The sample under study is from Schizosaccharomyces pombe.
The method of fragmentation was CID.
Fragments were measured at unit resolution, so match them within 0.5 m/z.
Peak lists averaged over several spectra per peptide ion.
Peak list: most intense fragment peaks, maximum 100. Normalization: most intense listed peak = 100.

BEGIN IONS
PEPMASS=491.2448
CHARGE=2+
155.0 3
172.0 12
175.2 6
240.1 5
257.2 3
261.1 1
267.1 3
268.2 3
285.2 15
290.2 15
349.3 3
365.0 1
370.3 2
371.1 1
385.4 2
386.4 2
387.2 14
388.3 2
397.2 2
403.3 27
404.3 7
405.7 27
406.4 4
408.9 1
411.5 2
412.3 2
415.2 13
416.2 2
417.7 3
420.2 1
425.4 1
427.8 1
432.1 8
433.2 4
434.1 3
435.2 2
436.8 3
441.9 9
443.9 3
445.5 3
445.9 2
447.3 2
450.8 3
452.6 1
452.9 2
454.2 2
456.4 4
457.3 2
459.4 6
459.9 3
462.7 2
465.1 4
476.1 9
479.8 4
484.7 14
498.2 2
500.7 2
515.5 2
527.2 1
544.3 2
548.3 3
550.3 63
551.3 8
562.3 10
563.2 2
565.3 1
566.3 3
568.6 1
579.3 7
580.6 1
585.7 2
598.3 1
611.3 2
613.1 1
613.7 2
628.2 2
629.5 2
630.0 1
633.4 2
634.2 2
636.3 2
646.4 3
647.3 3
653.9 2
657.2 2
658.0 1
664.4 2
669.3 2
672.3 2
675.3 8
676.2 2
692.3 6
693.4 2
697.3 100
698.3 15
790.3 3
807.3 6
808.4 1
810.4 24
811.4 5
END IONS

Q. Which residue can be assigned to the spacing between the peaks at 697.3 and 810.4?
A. Peak-to-peak difference 113.1; matches leucine or isoleucine (L/I), residue mass 113.1.

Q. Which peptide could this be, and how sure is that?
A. GNLFM[+15.9949]IDR
Est. probability: 99%

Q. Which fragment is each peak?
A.
697.3	y5
550.3	y4
405.7	y6++
403.3	y3
810.4	y6
290.2	y2
698.3	y5 isotope
285.2	b3
415.2	b4-NH3
172.0	b2
562.3	b5-NH3
675.3	b6-NH3
579.3	b5
692.3	b6
175.2	y1
807.3	b7
811.4	y6 isotope
257.2	a3
155.0	b2-NH3
790.3	b7-NH3
462.7	y7++
416.2	b4-NH3 isotope
676.2	b6-NH3 isotope
693.4	b6 isotope
563.2	b5-NH3 isotope
808.4	b7 isotope

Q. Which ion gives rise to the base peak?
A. The annotation at m/z 697.3 is y5, which stands for the last 5 residues (FMIDR), charge 1+.

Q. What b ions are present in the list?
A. b2, b3, b5, b6 and b7.